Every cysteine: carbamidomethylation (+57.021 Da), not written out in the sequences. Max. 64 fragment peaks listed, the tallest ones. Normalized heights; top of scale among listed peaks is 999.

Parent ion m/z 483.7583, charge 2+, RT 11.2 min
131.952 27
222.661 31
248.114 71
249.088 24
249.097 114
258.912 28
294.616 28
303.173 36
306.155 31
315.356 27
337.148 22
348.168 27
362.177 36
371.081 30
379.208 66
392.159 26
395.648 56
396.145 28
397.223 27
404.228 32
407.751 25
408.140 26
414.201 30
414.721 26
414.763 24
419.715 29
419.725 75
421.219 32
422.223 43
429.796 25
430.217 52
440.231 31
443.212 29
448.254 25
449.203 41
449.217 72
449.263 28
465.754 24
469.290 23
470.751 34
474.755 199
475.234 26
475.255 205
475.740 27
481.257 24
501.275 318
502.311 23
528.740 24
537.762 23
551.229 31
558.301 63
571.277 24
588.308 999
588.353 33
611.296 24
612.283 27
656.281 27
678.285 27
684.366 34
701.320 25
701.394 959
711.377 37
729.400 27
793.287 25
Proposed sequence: QHISPTQR
Conf.: 0.99
Other contenders: none found
PTMs: none
Molecular formula: C40H67N15O13
Calculated mass: 965.5043 Da
Error: -2.3 ppm
Matched intensity: 69%
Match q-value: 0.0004
Species: Homo sapiens
Precursor neutral mass: 965.502 Da
Explained peaks:
ion	m/z
b(2)-18	248.114
b(2)-17	249.097
y(2)	303.173
b(3)-17	362.177
b(3)	379.208
y(3)	404.228
y(7)^2+	419.725
b(4)-17	449.217
parent-18^2+	474.755
parent-18^2+ 13C	475.255
y(4)	501.275
y(5)-17	571.277
y(5)	588.308
y(6)-17	684.366
y(6)	701.394

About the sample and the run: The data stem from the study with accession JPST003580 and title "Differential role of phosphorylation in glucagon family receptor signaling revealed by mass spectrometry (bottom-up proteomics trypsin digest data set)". Source species: Homo sapiens. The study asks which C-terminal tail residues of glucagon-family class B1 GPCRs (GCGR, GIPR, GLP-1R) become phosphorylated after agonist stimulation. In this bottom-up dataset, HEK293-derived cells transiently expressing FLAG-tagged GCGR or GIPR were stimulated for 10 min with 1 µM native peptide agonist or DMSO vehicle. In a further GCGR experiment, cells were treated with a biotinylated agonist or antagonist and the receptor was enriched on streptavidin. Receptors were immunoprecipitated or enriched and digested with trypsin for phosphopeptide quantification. Sample conditions: strain: FreeStyle 293-F; material: cells; treatment: glucagon (1-29); dose: 1 µM; time: 10 min. Protease used: trypsin.